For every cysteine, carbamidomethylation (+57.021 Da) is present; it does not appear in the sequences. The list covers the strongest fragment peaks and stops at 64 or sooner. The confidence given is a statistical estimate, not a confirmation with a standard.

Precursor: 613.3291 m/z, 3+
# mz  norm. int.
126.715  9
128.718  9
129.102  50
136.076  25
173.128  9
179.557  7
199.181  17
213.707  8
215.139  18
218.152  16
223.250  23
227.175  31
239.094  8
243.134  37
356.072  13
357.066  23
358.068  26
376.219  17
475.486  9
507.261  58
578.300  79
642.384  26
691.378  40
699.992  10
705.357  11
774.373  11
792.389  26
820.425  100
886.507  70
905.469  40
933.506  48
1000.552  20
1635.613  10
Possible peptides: {"YGKLNESIIEIAMSAAK": "confident, 99%"}
Calculated mass: 1836.9655 Da | Precursor mass error: -0.0 ppm | Cleavages seen: 9 of 16 | Protein: Acetoacetyl-CoA thiolase (NVIE_020330, A0A060HM92) | Position in protein: 15-31 | Taxon: Nitrososphaera viennensis | Precursor neutral mass: 1836.965 Da
Assigned peaks: 129.102: y1-H2O, 136.076: imm Y, 199.181: internal II-CO, 215.139: internal IE-CO, 218.152: y2, 227.175: internal II, 243.134: internal IE, 376.219: y4, 507.261: y5, 578.300: y6, 691.378: y7, 705.357: b6, 774.373: b7-H2O, 792.389: b7, 820.425: y8, 905.469: b8, 933.506: y9, 1000.552: b9-H2O

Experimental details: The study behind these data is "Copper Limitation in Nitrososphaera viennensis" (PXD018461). Species of origin: Nitrososphaera viennensis EN76. The protease used was trypsin. The mass spectrometer used for acquisition was Q Exactive Plus. Where isotope peaks gave a fragment's charge, it was converted to its singly charged m/z.